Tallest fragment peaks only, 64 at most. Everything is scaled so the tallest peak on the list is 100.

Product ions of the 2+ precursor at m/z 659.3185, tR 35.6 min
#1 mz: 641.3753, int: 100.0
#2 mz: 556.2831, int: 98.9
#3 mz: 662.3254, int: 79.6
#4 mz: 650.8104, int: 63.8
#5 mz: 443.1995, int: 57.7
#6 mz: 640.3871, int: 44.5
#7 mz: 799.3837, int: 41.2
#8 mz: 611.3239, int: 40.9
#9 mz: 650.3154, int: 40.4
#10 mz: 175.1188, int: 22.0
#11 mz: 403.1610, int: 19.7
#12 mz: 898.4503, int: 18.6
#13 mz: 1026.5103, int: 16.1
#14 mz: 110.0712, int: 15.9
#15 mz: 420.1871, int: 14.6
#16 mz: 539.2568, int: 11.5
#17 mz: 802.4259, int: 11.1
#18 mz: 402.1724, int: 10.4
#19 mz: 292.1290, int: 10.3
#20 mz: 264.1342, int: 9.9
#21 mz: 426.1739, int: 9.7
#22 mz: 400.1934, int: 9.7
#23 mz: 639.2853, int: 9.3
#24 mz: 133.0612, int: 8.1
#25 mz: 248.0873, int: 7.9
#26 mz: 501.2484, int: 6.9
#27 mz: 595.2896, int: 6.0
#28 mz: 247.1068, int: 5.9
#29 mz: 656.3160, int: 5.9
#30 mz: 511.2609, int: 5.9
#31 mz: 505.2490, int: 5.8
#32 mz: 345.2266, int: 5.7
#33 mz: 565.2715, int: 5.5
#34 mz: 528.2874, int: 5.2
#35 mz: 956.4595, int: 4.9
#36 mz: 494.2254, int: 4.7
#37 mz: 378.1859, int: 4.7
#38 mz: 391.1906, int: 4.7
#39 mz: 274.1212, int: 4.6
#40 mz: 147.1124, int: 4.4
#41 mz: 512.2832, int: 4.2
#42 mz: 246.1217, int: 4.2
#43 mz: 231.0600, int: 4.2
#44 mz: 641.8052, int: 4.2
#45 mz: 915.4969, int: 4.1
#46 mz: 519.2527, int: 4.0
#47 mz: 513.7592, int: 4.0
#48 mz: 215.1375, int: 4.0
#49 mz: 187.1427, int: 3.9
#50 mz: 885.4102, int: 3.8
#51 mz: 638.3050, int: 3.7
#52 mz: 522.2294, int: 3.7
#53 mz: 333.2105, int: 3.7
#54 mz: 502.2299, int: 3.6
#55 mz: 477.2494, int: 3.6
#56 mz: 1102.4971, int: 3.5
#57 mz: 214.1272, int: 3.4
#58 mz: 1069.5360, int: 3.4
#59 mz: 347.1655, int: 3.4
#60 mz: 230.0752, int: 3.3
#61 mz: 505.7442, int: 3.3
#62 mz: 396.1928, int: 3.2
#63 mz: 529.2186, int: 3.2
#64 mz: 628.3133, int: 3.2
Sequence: QYQVHPAFGDR
Chance of being right: 0.99
Modifications: none
Chemical formula: C59H84N18O17
Backbone bonds with an ion: 8 of 10
Organism: Rattus norvegicus
Neutral mass: 1316.622 Da
Order not fixed by the main ion series: A7-F8, G9-D10
Assignments: H immonium (110.0712), y1 (175.1188), a2 (264.1342), b2-H2O (274.1212), b2 (292.1290), y3 (347.1655), y7-H2O++ (391.1906), y7++ (400.1934), b3-H2O (402.1724), b3-NH3 (403.1610), b3 (420.1871), b4-H2O (501.2484), b4-NH3 (502.2299), y9-NH3++ (505.2490), b9-H2O++ (505.7442), y9++ (513.7592), b4 (519.2527), y5 (565.2715), y10++ (595.2896), b5-H2O (638.3050), b5-NH3 (639.2853), prec-H2O++ (650.3154), prec-NH3++ (650.8104), b5 (656.3160), y6 (662.3254), y7 (799.3837), y8 (898.4503), y9 (1026.5103)

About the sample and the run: Sample source (organism): Rattus norvegicus. The sample: strain: BXH6 recombinant inbred; material: liver; genotype: wild type. Proteins were proteolysed with trypsin. The instrument was Orbitrap Exploris 480, and the fragmentation method was HCD.